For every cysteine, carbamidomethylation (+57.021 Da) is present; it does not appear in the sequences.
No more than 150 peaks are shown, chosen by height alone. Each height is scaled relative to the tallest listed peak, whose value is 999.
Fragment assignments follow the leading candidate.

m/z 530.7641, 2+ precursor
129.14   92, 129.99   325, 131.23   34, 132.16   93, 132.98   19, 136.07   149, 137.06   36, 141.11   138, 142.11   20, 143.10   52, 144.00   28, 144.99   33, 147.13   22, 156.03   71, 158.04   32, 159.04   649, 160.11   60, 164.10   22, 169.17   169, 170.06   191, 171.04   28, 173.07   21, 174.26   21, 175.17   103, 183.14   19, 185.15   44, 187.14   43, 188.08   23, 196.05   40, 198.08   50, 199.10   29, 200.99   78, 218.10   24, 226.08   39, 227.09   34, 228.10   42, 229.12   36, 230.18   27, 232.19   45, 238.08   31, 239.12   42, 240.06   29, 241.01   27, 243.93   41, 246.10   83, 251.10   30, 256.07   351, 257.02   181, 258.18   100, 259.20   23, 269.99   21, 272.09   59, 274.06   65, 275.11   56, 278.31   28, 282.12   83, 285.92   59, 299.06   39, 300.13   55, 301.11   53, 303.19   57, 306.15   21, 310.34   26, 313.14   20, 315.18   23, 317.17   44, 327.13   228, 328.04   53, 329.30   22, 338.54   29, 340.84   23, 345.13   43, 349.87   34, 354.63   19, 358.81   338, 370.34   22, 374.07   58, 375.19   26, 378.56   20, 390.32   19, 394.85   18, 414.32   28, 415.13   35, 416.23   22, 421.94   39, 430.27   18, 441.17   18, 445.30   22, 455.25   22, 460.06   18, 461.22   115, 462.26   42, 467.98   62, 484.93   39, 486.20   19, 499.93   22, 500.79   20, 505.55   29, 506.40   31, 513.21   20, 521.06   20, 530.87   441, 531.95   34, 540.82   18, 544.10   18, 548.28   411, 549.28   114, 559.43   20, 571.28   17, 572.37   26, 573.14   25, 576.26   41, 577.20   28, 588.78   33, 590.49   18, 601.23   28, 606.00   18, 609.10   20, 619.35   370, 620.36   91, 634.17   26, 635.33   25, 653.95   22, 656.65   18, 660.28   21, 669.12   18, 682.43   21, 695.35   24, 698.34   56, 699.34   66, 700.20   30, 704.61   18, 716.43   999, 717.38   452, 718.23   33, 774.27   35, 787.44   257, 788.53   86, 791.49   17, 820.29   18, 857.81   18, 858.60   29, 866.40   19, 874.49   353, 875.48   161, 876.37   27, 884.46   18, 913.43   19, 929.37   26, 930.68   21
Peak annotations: 175.17 y1 | 232.19 y2 | 303.19 y3 | 461.22 y5 | 548.28 y6 | 619.35 y7 | 716.43 y8 | 358.81 y8²⁺ | 787.44 y9 | 874.49 y10 | 274.06 b2 | 345.13 b3 | 513.21 b5 | 699.34 y8-NH3 | 256.07 b2-H2O | 327.13 b3-H2O | 246.10 a2 | 317.17 a3 | 462.26 y5 13C | 549.28 y6 13C | 620.36 y7 13C | 700.20 y8-NH3 13C | 717.38 y8 13C | 788.53 y9 13C | 875.48 y10 13C
Assignment: WSAPASSAAGR
Reliability: 99%
Also possible: none
Mass error: +3.7 ppm
Bond coverage: 9 of 10
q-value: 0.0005
Source protein: Transmembrane protein 238 (TMEM238, A0A4X1UHX8)
Residues: 123-133
Observed mass: 1059.514 Da
Residues whose order the peaks leave open: S7-A8

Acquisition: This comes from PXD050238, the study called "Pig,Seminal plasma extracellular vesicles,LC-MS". The biological material was derived from Sus scrofa domesticus. The proteins had been digested by trypsin. Instrument and fragmentation method: Orbitrap Fusion, HCD. Fragment masses are of low resolution, good to about 0.5 m/z.